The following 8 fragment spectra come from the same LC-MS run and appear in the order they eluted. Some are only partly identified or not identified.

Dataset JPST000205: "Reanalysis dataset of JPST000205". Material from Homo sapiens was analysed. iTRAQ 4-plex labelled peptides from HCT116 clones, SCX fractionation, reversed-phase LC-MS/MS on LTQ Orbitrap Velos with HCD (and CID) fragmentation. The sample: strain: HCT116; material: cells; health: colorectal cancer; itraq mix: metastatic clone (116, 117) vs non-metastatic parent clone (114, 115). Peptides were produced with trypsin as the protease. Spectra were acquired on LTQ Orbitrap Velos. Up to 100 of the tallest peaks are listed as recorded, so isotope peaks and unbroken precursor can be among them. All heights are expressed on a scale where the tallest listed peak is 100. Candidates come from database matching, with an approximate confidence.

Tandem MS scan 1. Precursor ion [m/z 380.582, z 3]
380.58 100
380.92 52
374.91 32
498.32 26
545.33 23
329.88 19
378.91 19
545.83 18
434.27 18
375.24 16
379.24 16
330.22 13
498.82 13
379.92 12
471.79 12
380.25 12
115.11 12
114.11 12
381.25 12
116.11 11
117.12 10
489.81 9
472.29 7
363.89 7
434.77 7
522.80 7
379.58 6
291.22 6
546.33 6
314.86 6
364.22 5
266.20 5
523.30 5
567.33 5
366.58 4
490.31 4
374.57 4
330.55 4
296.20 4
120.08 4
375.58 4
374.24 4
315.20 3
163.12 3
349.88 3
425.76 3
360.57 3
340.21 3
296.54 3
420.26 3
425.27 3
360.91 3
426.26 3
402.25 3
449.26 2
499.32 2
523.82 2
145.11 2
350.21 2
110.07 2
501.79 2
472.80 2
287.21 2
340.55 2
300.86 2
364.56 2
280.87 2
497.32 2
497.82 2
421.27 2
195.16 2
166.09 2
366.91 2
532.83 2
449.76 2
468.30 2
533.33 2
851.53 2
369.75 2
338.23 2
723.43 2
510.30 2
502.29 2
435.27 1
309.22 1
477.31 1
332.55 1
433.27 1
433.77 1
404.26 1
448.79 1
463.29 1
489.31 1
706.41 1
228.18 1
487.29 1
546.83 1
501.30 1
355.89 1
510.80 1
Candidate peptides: unknown
Measured neutral mass: 1138.724 Da

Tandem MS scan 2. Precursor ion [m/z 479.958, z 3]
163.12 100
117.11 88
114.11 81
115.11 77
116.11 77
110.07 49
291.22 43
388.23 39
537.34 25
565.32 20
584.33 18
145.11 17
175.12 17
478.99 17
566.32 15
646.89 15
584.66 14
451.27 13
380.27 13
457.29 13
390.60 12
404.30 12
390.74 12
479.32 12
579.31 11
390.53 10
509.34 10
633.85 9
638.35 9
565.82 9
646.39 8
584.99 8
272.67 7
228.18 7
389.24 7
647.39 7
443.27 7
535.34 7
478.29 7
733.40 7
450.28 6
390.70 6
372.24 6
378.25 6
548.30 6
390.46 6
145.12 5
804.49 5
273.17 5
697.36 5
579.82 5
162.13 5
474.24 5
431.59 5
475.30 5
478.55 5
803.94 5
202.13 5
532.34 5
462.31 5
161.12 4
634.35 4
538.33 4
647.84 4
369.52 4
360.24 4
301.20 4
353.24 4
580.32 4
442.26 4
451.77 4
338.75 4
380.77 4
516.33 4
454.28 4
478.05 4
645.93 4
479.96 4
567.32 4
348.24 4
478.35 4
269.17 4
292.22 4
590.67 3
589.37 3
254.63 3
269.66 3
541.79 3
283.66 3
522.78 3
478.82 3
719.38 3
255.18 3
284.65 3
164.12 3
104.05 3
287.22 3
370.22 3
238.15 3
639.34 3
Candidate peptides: no confident match
Measured neutral mass: 1436.852 Da

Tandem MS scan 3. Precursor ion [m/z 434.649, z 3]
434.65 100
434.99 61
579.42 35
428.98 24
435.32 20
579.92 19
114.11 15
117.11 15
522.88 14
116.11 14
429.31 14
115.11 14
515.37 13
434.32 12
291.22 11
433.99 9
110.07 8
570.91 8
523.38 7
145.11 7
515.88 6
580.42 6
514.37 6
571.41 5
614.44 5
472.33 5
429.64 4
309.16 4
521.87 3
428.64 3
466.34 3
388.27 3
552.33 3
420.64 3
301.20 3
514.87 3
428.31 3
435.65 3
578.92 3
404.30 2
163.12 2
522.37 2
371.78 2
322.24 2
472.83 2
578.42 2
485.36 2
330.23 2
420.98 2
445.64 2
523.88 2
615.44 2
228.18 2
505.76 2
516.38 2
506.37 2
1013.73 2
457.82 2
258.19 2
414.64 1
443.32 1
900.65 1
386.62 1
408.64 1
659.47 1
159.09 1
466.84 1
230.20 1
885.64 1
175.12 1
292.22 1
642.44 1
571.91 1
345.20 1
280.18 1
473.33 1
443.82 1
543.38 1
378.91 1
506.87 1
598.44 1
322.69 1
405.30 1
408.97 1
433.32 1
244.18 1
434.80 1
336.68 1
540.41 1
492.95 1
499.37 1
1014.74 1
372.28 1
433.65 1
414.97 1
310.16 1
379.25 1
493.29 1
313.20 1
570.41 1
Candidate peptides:
1. (+144.10)-ILK(+144.10)VIRK(+144.10) (prob. 0.75)
2. another sequence or form (prob. 0.25)
Measured neutral mass: 1300.925 Da
Peaks accounted for: {"114.11": "reporter ion", "115.11": "reporter ion", "116.11": "reporter ion", "117.11": "reporter ion", "145.11": "tag ion", "230.20": "a1", "258.19": "b1", "291.22": "y1", "292.22": "y1 isotope", "322.24": "b3++", "371.78": "b4++", "372.28": "b4++ isotope", "428.98": "prec-NH3+++", "429.31": "prec-NH3+++ isotope", "429.64": "prec-NH3+++ 2nd isotope", "434.65": "prec+++", "434.99": "prec+++ isotope", "435.32": "prec+++ 2nd isotope", "435.65": "prec+++ 3rd isotope", "457.82": "y5-NH3++", "466.34": "y5++", "466.84": "y5++ isotope", "485.36": "internal-LK(+144.10)V", "506.37": "b6++", "506.87": "b6++ isotope", "514.37": "y6-NH3++", "514.87": "y6-NH3++ isotope", "522.88": "y6++", "523.38": "y6++ isotope", "523.88": "y6++ 2nd isotope", "543.38": "y3-NH3", "598.44": "internal-LK(+144.10)VI", "642.44": "y4-NH3", "659.47": "y4"}

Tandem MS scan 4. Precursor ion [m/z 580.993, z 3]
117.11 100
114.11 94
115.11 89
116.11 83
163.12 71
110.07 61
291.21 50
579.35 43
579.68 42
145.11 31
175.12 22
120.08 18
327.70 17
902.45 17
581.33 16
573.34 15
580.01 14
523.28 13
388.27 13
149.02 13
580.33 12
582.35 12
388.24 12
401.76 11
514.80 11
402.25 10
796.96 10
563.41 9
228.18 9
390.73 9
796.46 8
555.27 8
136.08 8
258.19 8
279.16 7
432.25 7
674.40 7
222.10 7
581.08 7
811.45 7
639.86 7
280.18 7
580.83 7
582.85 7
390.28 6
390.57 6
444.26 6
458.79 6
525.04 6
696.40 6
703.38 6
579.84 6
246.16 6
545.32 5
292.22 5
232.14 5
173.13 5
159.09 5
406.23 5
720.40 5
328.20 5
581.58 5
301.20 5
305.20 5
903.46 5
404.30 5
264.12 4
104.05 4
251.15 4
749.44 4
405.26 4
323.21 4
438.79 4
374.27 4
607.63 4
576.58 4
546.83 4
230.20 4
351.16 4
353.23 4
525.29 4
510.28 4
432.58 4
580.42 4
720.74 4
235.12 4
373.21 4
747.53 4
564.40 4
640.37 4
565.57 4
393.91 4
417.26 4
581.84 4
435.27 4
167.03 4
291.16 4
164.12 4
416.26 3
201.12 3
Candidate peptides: unassigned
Measured neutral mass: 1739.957 Da

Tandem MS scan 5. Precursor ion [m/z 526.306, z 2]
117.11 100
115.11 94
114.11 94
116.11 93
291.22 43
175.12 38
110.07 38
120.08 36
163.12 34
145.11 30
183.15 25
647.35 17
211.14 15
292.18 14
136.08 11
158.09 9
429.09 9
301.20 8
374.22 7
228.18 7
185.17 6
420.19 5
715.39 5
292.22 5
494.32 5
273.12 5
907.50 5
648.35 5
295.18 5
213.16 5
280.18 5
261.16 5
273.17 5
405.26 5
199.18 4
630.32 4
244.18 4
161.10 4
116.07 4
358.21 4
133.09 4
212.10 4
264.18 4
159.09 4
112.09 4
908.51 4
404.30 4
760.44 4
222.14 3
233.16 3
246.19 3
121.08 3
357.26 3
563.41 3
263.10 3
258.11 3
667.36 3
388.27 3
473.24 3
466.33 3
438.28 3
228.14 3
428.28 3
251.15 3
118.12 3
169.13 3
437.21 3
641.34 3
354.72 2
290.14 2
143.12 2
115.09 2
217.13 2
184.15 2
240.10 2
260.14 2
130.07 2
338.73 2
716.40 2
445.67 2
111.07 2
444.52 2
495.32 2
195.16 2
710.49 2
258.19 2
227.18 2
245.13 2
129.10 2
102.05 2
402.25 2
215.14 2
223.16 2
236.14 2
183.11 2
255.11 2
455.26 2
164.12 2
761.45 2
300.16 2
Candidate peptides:
1. (+144.10)-FLPLFDR (prob. 0.35)
2. another sequence or form (prob. 0.65)
Measured neutral mass: 1050.597 Da
Peaks accounted for: {"112.09": "R-NH3 immonium", "114.11": "reporter ion", "115.11": "reporter ion", "116.11": "reporter ion", "117.11": "reporter ion", "118.12": "reporter ion isotope", "120.08": "F immonium", "121.08": "F immonium isotope", "158.09": "y1-NH3", "175.12": "y1", "264.18": "a1", "273.12": "y2-NH3", "290.14": "y2", "292.18": "b1", "358.21": "internal-PLF", "405.26": "b2", "420.19": "y3-NH3", "437.21": "y3", "473.24": "internal-PLFD", "630.32": "y5-NH3", "647.35": "y5", "648.35": "y5 isotope", "760.44": "y6"}

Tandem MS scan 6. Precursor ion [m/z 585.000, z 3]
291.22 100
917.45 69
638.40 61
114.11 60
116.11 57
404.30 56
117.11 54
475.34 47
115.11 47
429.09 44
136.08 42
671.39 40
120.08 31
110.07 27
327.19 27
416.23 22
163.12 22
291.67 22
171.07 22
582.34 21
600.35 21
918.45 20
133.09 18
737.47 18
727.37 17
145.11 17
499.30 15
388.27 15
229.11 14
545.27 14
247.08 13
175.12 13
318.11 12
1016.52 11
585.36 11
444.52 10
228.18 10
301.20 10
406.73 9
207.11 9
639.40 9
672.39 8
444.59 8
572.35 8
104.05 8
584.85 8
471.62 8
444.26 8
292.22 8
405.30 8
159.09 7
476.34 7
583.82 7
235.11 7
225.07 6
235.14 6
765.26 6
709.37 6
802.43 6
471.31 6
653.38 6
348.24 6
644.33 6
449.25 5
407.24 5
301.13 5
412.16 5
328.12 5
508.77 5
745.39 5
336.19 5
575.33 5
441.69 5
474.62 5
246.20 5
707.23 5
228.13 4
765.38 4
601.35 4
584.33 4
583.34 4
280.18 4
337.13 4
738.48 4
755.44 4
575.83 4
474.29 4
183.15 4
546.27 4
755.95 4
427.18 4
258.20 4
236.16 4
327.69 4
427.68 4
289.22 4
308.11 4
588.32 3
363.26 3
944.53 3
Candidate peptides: unassigned
Measured neutral mass: 1751.978 Da

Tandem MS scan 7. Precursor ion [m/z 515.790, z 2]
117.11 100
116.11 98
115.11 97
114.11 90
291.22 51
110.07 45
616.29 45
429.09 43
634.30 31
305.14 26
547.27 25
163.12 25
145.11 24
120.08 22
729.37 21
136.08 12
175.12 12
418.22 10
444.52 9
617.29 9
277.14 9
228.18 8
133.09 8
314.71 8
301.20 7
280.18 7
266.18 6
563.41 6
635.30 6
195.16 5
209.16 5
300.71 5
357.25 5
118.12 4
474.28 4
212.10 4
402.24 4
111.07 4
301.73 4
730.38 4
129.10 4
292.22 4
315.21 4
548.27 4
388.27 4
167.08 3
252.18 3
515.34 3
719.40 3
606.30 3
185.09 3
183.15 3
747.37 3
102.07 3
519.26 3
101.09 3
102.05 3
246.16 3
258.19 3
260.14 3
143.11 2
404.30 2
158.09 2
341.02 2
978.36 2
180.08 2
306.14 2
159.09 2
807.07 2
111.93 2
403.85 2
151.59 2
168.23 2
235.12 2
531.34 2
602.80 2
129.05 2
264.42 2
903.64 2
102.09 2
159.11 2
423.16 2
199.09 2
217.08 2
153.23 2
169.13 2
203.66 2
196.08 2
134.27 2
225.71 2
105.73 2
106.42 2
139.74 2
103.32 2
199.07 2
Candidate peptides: no confident match
Measured neutral mass: 1029.565 Da

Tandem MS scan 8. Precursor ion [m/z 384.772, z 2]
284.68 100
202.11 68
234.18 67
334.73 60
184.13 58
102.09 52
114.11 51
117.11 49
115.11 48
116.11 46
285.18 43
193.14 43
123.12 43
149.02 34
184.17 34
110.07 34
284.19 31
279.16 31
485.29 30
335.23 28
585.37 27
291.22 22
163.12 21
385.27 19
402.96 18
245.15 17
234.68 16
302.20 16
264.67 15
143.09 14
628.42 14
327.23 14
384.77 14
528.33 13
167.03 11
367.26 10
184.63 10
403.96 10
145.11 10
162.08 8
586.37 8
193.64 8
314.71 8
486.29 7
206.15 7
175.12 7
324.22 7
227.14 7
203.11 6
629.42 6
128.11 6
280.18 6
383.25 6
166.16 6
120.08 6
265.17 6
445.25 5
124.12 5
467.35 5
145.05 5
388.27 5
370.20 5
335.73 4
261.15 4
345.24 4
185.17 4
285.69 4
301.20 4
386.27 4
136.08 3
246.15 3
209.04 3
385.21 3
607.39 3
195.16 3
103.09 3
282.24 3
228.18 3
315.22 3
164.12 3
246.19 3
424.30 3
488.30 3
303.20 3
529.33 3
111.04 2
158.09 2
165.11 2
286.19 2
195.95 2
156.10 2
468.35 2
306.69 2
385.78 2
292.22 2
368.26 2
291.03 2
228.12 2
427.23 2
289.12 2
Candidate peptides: no confident match
Measured neutral mass: 767.529 Da